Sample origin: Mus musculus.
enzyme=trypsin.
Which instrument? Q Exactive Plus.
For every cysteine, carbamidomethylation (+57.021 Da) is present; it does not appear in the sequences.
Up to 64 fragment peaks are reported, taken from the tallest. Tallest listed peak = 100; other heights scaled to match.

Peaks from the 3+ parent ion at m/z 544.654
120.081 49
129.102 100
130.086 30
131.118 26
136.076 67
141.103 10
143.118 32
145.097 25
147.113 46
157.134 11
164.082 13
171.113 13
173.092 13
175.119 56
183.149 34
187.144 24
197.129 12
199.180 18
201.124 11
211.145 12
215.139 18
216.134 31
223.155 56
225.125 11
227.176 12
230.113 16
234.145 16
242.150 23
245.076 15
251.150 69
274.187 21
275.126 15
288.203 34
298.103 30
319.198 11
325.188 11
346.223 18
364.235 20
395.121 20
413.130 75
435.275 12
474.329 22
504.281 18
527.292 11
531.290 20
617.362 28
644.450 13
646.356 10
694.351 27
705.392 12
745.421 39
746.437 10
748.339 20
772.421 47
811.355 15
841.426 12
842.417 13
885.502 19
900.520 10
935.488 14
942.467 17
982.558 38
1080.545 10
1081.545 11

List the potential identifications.
- HLLASKPLGGLPETAK	0.99

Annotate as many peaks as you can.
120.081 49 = ?
129.102 100 = y(1)-H2O
130.086 30 = y(1)-NH3
131.118 26 = ?
136.076 67 = ?
141.103 10 = ?
143.118 32 = ?
145.097 25 = ?
147.113 46 = y(1)
157.134 11 = ?
164.082 13 = ?
171.113 13 = ?
173.092 13 = ?
175.119 56 = ?
183.149 34 = ?
187.144 24 = ?
197.129 12 = ?
199.180 18 = ?
201.124 11 = y(2)-NH3
211.145 12 = ?
215.139 18 = ?
216.134 31 = ?
223.155 56 = a(2)
225.125 11 = ?
227.176 12 = ?
230.113 16 = ?
234.145 16 = ?
242.150 23 = ?
245.076 15 = ?
251.150 69 = b(2)
274.187 21 = ?
275.126 15 = ?
288.203 34 = ?
298.103 30 = ?
319.198 11 = y(3)
325.188 11 = int PLGG
346.223 18 = b(3)-H2O
364.235 20 = b(3)
395.121 20 = ?
413.130 75 = ?
435.275 12 = b(4)
474.329 22 = ?
504.281 18 = ?
527.292 11 = ?
531.290 20 = ?
617.362 28 = ?
644.450 13 = ?
646.356 10 = ?
694.351 27 = ?
705.392 12 = ?
745.421 39 = ?
746.437 10 = ?
748.339 20 = ?
772.421 47 = y(8)
811.355 15 = ?
841.426 12 = ?
842.417 13 = ?
885.502 19 = y(9)
900.520 10 = ?
935.488 14 = ?
942.467 17 = ?
982.558 38 = y(10)
1080.545 10 = ?
1081.545 11 = ?

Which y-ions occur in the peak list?
y1, y3, y8, y9 and y10.

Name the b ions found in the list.
b2, b3 and b4.

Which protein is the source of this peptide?
Dystonin (Dst, Q91ZU6), residues 6330 to 6345.